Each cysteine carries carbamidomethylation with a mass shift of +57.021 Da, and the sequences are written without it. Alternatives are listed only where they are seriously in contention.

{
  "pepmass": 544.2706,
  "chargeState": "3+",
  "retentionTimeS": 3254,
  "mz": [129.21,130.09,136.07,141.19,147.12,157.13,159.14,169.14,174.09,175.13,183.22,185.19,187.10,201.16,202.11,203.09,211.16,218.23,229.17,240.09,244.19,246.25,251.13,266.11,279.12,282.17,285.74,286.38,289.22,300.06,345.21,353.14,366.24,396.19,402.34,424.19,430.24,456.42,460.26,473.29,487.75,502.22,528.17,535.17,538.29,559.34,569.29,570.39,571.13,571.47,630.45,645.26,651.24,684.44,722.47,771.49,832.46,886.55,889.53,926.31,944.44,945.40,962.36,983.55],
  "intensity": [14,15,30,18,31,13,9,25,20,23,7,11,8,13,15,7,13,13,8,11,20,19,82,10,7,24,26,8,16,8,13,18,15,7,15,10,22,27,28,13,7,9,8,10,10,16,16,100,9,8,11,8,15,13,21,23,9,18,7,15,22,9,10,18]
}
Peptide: DYGAHTETSVPALAAK
Estimated confidence: secure
Lower-ranked matches: n/a
PTMs: none
Error: -6.1 ppm
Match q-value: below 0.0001
Taxon: Prymnesium parvum
Measured neutral mass: 1629.790 Da
Residues the ladder does not order: D1-Y2, G3-T6, E7-S9
Ion assignments:
y1-NH3	130.09
imm(Y)	136.07
y1	147.12
y2-NH3	201.16
y2	218.23
a2	251.13
b2	279.12
y6(2+)	285.74
y3	289.22
y4	402.34
y5	473.29
y6	570.39
b6	645.26
b9	962.36

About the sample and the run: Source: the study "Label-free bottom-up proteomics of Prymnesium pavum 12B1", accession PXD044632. Sample: Prymnesium parvum. The peptides come from proteins digested with trypsin. Fragmentation: HCD; instrument: Orbitrap Fusion. Low-resolution MS/MS; allow 0.5 m/z on fragment masses.